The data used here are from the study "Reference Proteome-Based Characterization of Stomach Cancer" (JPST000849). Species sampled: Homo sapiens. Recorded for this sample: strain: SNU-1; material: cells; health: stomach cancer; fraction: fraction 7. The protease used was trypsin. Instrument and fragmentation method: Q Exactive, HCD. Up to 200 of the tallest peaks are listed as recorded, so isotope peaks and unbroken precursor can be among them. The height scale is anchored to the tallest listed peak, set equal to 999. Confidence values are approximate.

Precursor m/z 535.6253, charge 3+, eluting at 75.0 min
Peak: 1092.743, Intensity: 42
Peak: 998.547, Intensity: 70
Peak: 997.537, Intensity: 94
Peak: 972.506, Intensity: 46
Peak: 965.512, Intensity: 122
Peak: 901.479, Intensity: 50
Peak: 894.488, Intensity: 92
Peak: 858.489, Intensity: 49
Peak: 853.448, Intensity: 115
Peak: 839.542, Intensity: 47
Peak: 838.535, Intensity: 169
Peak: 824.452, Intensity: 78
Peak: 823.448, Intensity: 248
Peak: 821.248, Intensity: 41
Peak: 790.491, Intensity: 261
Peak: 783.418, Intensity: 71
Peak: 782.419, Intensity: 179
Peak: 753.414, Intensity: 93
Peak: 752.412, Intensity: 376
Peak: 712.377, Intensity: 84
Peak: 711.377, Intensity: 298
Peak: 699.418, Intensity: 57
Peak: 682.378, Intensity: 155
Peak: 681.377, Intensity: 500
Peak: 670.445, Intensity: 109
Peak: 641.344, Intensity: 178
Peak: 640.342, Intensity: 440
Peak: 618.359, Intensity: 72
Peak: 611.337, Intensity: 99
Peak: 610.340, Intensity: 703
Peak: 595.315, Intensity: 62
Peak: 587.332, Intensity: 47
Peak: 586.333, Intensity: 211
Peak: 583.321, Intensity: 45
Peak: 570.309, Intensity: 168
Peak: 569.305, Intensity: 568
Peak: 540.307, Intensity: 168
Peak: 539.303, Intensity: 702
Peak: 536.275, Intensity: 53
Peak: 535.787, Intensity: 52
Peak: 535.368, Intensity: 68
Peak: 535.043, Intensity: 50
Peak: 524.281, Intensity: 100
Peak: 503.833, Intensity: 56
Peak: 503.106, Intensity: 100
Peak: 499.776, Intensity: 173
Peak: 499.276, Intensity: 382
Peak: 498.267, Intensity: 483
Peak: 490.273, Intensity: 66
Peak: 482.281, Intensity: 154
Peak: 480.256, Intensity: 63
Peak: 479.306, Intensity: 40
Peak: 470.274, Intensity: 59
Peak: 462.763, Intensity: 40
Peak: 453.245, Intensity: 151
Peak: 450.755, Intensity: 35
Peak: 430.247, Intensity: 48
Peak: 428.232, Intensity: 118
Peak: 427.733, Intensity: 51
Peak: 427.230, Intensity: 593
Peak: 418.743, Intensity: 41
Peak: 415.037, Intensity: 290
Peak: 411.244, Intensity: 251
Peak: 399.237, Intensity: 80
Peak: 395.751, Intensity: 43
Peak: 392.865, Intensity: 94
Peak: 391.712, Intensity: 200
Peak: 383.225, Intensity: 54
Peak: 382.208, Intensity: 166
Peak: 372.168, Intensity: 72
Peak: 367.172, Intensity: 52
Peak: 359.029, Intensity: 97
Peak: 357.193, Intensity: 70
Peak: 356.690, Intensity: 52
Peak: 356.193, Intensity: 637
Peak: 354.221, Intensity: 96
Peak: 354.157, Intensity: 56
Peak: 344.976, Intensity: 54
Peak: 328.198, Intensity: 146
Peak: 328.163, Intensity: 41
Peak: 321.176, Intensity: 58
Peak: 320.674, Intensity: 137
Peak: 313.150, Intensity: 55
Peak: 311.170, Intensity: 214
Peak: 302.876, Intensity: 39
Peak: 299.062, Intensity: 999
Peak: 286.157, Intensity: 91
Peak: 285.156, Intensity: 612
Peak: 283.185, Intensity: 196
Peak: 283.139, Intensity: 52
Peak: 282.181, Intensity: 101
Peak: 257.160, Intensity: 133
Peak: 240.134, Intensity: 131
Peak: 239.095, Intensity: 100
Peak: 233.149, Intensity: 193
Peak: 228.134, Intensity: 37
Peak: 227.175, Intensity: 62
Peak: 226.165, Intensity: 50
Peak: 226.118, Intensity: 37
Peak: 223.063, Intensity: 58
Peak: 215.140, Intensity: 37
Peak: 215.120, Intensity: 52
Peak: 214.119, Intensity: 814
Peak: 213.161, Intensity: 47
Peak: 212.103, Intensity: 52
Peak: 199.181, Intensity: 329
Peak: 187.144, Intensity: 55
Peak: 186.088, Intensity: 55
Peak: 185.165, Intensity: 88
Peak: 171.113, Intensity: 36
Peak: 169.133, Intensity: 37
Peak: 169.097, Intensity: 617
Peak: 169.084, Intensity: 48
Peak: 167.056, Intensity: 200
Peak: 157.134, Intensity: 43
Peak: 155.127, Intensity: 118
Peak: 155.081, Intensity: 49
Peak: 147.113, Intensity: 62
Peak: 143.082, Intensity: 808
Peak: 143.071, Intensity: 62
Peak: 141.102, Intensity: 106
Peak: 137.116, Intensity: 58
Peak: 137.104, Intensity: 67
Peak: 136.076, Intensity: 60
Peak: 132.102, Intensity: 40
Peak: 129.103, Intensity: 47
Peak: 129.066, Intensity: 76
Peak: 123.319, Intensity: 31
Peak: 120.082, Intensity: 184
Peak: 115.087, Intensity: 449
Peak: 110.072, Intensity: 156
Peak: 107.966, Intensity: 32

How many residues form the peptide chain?
22 residues long.

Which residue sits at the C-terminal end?
K = lysine.

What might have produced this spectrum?
AAAAAAAAAAAAAAAGAGAGAK(+8.01)
Reliability: 99%
Alternative assignments: none found

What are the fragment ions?
b3 = 214.119; b2 = 143.082; y8 = 610.340; y7 = 539.303; b5 = 356.193; b4 = 285.156; b6 = 427.230; b8 = 569.305; y9 = 681.377; b7 = 498.267; a2 = 115.087; b9 = 640.342; y10 = 752.412; b10 = 711.377; y5 = 411.244; y11 = 823.448; y3 = 283.185; b11 = 782.419; b9 13C = 641.344; b8 13C = 570.309; y7 13C = 540.307; y9 13C = 682.378; y6 = 482.281; a5 = 328.198; a4 = 257.160; y1 = 155.127; b6 13C = 428.232; b12 = 853.448; y4 = 354.221; y10 13C = 753.414; y12 = 894.488; b4 13C = 286.157; b10 13C = 712.377; a6 = 399.237; y11 13C = 824.452; AG internal = 129.066; b11 13C = 783.418; b5 13C = 357.193; b7-H2O = 480.256; a7 = 470.274; y1-H2O = 137.116; GAG internal = 186.088; b3 13C = 215.120; y2 = 226.165